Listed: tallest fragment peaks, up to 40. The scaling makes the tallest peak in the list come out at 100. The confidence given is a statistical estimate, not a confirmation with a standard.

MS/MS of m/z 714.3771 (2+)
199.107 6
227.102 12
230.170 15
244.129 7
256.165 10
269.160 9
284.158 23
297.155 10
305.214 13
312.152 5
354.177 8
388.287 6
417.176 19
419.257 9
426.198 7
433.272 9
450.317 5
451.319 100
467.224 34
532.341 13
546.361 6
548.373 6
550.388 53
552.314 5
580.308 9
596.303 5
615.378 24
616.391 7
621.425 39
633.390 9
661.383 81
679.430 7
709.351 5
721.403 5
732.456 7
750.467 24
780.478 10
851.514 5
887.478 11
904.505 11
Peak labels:
451.319 → y1
550.388 → y2
621.425 → y3
750.467 → y4
284.158 → b3
732.456 → y4-H2O
467.224 → b5-H3PO4
580.308 → b6-H3PO4
709.351 → b7-H3PO4
256.165 → a3
305.214 → tag ion
Candidates, best first: {"[Acetyl]-AGLNS[Phospho]LEAVK[TMTpro]": "confident"}
Modified residues: acetylation on the N-terminus, phosphorylation on S5 and a TMTpro tag on K10 | Precursor mass error: +0.2 ppm | Intensity explained: 49% | Bond coverage: 5 of 9 | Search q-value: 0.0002 | From protein: Tropomyosin alpha-4 chain (Tpm4, Q6IRU2) | Neutral mass: 1426.740 Da

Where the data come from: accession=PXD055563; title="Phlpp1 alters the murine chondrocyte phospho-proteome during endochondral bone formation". The sample was obtained from Mus musculus. Experimental condition: material: chondrocytes; extract: phosphopeptide enriched (Fe-NTA); fraction: 11. The peptides come from proteins digested with trypsin. The experiment used Orbitrap Fusion Lumos as its mass spectrometer.